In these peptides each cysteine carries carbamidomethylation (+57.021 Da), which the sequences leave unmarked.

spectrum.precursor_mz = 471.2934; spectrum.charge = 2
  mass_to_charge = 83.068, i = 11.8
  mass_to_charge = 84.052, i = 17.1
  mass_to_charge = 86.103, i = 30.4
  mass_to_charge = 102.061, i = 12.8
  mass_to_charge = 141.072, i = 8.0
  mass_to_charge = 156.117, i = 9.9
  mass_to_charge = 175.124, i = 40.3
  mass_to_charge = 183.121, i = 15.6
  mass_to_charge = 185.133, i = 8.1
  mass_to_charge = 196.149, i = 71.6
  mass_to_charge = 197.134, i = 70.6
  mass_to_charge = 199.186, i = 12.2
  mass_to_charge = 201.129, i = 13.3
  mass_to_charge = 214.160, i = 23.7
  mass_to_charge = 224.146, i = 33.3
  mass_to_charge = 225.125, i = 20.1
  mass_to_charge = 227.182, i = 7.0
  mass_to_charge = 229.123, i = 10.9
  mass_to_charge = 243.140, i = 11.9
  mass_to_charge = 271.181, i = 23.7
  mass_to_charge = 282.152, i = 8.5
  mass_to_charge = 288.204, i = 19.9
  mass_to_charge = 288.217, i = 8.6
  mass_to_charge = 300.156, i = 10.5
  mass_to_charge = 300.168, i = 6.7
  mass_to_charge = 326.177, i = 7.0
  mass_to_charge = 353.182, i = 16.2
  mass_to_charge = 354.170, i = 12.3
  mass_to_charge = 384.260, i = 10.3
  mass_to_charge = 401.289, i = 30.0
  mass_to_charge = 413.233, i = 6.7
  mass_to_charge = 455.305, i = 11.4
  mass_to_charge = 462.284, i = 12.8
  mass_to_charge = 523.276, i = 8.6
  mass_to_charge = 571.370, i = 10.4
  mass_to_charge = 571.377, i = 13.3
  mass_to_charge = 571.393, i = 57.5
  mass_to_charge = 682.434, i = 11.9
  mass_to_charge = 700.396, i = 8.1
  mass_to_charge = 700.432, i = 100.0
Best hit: QLEVALLR
Certainty: 99%
Mods: none | Chemical formula: C42H76N12O12 | Backbone bonds with an ion: 5 of 7 | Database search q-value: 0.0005 | Protein: Signal recognition particle receptor FtsY (ftsY, O25458) | Residues: 59-66 | Organism: Helicobacter pylori | Observed mass: 940.572 Da
Fragment annotation: 700.432 (y6), 571.393 (y5), 175.124 (y1), 401.289 (y3), 214.160 (a2), 271.181 (y2-NH3), 225.125 (b2-NH3), 288.204 (y2), 353.182 (b3-H2O), 462.284 (precursor-H2O 2+), 354.170 (b3-NH3), 243.140 (internal LE), 682.434 (y6-H2O), 455.305 (y4-NH3), 229.123 (internal EV), 300.156 (internal EVA), 384.260 (y3-NH3), 185.133 (internal AL)

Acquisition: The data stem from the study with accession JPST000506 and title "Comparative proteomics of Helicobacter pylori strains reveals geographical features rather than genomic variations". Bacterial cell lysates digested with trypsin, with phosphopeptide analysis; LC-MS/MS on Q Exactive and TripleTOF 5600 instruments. Sample details: organism: Helicobacter pylori. Digestion of the proteins employed trypsin.